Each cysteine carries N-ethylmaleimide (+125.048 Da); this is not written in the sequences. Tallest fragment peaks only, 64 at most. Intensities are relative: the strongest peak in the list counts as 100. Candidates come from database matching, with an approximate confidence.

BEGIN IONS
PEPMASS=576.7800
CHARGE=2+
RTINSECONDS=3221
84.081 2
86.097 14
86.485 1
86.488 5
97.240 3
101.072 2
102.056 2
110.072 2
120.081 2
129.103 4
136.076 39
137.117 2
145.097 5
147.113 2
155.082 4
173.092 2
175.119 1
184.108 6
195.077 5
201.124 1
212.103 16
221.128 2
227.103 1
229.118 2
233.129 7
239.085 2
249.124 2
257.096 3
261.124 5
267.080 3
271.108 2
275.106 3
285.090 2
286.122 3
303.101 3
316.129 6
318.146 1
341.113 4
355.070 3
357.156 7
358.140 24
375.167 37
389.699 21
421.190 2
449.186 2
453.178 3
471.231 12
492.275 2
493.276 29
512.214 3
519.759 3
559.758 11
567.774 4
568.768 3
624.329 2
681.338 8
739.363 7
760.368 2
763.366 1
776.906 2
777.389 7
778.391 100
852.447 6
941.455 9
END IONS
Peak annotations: 136.08: immonium Y | 155.08: internal-PG | 184.11: a2 | 195.08: b2-NH3 | 212.10: b2 | 233.13: internal-PY-CO | 261.12: internal-PY | 286.12: internal-PGM | 318.15: internal-YPG | 357.16: b3-H2O | 358.14: b3-NH3 | 375.17: b3 | 389.70: y8^2+ | 449.19: internal-YPGM | 471.23: y9^2+ | 493.28: y5 | 512.21: b5-NH3 | 519.76: y10^2+ | 567.77: precursor-H2O^2+ | 681.34: y7 | 778.39: y8 | 941.46: y9
Proposed peptide: NPYPGMPGPGR[Label:13C(6)15N(4)] (prob. 99%)
Modified residues: a heavy SILAC label on R11 | Elemental formula: C44[13C]6H75N11[15N]4O14S | Calculated monoisotopic mass: 1151.5421 Da | Mass error: +2.9 ppm | Explained intensity: 72% | From protein: IGF-II mRNA-binding protein, isoform L (Imp, M9NF14) | Residues: 129-139 | Species: Drosophila melanogaster | Observed mass: 1151.545 Da | Order not fixed by the main ion series: G5-M6, P7-R11

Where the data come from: The sample analysed here came from Drosophila melanogaster. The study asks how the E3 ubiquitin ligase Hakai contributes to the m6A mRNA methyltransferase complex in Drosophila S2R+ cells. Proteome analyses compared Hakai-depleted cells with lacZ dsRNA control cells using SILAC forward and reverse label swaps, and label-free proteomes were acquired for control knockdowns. Sample details: strain: S2R+; material: cells; silac mix: Hakai knockdown (heavy) vs lacZ control knockdown (light), forward. enzyme=trypsin. The mass spectrometer used was Q Exactive Plus, with HCD as the fragmentation method.